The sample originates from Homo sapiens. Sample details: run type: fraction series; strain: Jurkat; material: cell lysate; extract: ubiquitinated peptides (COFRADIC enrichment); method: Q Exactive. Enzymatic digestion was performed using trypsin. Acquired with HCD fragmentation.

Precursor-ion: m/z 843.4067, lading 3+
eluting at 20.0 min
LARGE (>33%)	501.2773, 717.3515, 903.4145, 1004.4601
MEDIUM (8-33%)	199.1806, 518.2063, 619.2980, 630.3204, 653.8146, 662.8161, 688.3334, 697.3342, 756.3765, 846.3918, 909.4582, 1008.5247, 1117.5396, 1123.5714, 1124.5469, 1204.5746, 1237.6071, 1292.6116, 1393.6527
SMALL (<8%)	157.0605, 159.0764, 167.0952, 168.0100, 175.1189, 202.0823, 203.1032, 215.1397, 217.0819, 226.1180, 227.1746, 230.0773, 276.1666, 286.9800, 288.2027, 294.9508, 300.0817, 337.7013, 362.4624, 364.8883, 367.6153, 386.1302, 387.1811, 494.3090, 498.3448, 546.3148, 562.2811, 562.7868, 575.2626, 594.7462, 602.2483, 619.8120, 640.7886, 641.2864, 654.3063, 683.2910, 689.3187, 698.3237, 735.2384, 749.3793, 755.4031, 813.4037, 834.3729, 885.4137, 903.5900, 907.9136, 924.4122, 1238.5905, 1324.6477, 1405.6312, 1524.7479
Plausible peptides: {"[Acetyl]-IISAHGC[Carbamidomethyl]KVDNSSLTGESEPQTR": "moderate", "IISAHGC[Carbamidomethyl]K[Acetyl]VDNSSLTGESEPQTR": "very weak"}
Protein's organism: Homo sapiens
Neutral mass: 2527.198 Da
Annotation (top candidate): 903.41 -> y8 | 1004.46 -> y9 | 501.28 -> y4 | 717.35 -> y6 | 1008.52 -> b9 | 1117.54 -> y10 | 846.39 -> y7 | 662.82 -> b12^2 | 1204.57 -> y11 | 1123.57 -> b10 | 630.32 -> y5 | 1237.61 -> b11 | 619.30 -> b11^2 | 1393.65 -> b13-18 | 909.46 -> b8 | 653.81 -> b12-18^2 | 697.33 -> b13-18^2 | 813.40 -> b15^2 | 1524.75 -> b14 | 1324.65 -> b12 | 885.41 -> y8-18 | 654.31 -> b12-17^2 | 175.12 -> y1 | 1405.63 -> y13 | 159.08 -> internal SA | 217.08 -> internal ES | 562.79 -> b10^2 iso1 | 562.28 -> b10^2 | 276.17 -> y2 | 202.08 -> internal NS | 215.14 -> internal LT | 226.12 -> internal PQ | 230.08 -> internal DN